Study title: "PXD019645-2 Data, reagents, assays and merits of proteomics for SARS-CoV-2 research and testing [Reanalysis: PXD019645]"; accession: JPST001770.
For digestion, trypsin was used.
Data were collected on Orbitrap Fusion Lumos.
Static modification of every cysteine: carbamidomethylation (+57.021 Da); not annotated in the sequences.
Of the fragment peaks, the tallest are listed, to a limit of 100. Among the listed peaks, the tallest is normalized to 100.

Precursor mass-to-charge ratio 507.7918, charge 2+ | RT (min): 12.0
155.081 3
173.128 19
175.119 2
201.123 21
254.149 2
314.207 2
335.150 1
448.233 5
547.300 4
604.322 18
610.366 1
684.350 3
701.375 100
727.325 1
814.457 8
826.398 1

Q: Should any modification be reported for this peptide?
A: Modifications to report: none.

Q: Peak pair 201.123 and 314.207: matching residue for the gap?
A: The observed gap, 113.084, agrees with the residue mass of leucine or isoleucine (L/I), 113.084.

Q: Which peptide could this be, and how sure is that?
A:
#1 SLLPGVLCR (prob. 0.99)

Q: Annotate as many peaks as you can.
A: 701.375 [y6] | 201.123 [b2] | 173.128 [a2] | 604.322 [y5] | 814.457 [y7] | 448.233 [y3] | 547.300 [y4] | 155.081 [internal-PG] | 684.350 [y6-17] | 254.149 [internal-PGV] | 175.119 [y1] | 314.207 [b3] | 335.150 [y2]

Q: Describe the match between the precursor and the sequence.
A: From the calculated m/z, 507.7919, an error of -0.1 ppm follows.